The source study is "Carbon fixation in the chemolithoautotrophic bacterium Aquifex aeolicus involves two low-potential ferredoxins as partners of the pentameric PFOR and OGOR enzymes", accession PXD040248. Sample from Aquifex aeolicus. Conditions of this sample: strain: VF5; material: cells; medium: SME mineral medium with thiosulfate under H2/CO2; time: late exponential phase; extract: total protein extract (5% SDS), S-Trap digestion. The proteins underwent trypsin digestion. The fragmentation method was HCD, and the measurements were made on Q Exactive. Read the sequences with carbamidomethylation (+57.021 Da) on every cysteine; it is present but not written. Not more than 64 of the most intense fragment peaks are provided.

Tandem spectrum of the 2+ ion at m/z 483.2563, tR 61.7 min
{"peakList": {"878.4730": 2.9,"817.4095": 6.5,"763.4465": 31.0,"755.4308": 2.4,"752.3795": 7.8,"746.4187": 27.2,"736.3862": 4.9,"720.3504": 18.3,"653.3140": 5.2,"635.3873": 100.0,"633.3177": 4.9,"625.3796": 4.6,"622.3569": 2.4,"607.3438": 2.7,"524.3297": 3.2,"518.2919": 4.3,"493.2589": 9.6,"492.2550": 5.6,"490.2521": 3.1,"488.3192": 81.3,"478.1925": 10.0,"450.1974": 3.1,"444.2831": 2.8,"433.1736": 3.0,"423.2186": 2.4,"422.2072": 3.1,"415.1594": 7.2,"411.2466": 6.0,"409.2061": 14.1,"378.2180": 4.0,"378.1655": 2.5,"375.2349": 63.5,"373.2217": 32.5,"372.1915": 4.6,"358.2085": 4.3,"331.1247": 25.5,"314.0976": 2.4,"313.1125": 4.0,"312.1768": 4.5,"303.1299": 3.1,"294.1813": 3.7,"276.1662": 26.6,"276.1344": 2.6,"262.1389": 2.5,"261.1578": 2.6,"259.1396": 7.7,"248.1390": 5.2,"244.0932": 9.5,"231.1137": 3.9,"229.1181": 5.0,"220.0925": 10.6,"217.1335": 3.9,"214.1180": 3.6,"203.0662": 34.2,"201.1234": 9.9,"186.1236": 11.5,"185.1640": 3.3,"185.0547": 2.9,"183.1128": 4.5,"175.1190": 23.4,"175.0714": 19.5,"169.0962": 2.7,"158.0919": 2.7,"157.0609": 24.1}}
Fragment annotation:
175.1190,y1 +R
276.1662,y2 +T
375.2349,y3 +V
488.3192,y4 +I
635.3873,y5 +F
763.4465,y6 +Q
878.4730,y7 +D
203.0662,b2 +SD
331.1247,b3 +Q
478.1925,b4 +F
158.0919,y1-NH3
259.1396,y2-NH3
358.2085,y3-NH3
746.4187,y6-NH3
373.2217,y6-H2O²⁺
185.0547,b2-H2O
313.1125,b3-H2O
314.0976,b3-NH3
175.0714,a2
303.1299,a3
450.1974,a4
183.1128,internal VT-H2O
201.1234,internal VT
244.0932,internal DQ
248.1390,internal QF-CO
261.1578,internal FI
276.1344,internal QF
Shortlist:
* SDQFIVTR | 0.99
Precursor mass error: +0.3 ppm
Backbone bonds with an ion: 7 of 7
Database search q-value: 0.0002
From protein: Large ribosomal subunit protein uL2 (rplB, O66434)
Protein positions: 291-298
Neutral mass: 964.498 Da
Peptide ends: one end was not made by the enzyme
Order not fixed by the main ion series: none